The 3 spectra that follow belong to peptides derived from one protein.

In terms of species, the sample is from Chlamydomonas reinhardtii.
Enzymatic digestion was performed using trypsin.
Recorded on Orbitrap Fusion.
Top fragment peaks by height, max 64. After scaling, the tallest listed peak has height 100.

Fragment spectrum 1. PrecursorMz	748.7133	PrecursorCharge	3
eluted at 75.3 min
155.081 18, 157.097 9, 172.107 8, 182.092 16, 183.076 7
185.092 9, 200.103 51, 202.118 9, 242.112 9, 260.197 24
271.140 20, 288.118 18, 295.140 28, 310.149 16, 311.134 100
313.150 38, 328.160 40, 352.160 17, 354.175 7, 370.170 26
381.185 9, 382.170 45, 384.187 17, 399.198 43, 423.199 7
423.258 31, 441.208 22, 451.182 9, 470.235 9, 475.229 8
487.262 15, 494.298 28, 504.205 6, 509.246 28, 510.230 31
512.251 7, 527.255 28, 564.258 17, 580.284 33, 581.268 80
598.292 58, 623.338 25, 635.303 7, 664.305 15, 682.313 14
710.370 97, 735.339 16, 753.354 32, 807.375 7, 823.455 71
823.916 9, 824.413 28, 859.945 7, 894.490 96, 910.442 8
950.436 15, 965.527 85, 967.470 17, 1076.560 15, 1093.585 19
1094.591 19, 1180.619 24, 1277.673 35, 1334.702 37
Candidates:
1) QAQAQAPSQGPSQAAISEAYIK (99%)
Ions assigned:
155.081: int GP
157.097: int PS-CO
172.107: a2
182.092: b2-H2O
183.076: b2-NH3
185.092: int PS
200.103: b2
242.112: int GPS
260.197: y2
271.140: int AQA
288.118: int SEA
295.140: int PSQ-H2O
310.149: b3-H2O
311.134: b3-NH3
313.150: int PSQ
328.160: b3
370.170: int PSQG
381.185: b4-H2O
382.170: b4-NH3
384.187: int QAPS
399.198: b4
423.258: y3
451.182: int SEAY
494.298: y4
509.246: b5-H2O
510.230: b5-NH3
527.255: b5
580.284: b6-H2O
581.268: b6-NH3
598.292: b6
623.338: y5
710.370: y6
823.455: y7
823.916: y16++
894.490: y8
910.442: b9
950.436: b10-NH3
965.527: y9
1076.560: y10-NH3
1093.585: y10
1094.591: y10 isotope
1180.619: y11
1277.673: y12
1334.702: y13

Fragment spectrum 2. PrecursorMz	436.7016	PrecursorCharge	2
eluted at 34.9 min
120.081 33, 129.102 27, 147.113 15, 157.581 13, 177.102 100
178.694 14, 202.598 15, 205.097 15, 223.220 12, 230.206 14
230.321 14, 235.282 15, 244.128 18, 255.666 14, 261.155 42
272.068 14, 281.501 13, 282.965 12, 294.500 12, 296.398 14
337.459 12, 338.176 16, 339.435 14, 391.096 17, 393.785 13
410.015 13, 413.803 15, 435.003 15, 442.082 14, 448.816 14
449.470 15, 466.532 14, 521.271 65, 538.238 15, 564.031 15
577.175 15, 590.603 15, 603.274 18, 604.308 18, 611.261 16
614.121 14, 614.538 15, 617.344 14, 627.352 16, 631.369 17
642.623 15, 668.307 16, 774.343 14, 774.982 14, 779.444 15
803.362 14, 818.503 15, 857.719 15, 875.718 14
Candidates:
1) GFM[Oxidation]PYNK (98%)
Ions assigned:
120.081: imm. F
129.102: y1-H2O
147.113: y1
177.102: a2
205.097: b2
244.128: y2-NH3
261.155: y2
521.271: y4
604.308: y5-CH4SO
668.307: y5

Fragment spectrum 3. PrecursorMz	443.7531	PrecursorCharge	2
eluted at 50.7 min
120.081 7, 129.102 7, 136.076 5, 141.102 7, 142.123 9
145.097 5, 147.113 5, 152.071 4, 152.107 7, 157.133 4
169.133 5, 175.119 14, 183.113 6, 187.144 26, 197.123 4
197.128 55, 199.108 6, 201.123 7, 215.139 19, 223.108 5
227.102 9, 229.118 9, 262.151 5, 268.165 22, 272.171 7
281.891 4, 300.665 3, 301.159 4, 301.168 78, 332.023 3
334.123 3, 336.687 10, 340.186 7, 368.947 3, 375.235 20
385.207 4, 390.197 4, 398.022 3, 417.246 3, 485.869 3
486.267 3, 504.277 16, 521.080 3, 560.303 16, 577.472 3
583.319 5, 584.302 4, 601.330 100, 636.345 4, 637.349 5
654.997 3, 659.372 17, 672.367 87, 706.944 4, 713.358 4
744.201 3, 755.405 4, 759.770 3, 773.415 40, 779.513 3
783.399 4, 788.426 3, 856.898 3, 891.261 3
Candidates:
1) LTAPELSR (99%)
Ions assigned:
175.119: y1
183.113: int LS-H2O
187.144: a2
197.128: b2-H2O
199.108: int PE-CO
201.123: int LS
215.139: b2
227.102: int PE
262.151: y2
268.165: b3-H2O
301.168: y5++
336.687: y6++
340.186: int PEL
375.235: y3
486.267: y4-H2O
504.277: y4
583.319: y5-H2O
584.302: y5-NH3
601.330: y5
672.367: y6
755.405: y7-H2O
773.415: y7

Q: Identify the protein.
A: S1 motif domain-containing protein (CHLRE_03g148950v5, A8J2S3).

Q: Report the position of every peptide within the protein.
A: QAQAQAPSQGPSQAAISEAYIK (62-83), GFMPYNK (115-121), LTAPELSR (336-343).

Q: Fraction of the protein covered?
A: 37 of 360 residues; coverage 10%.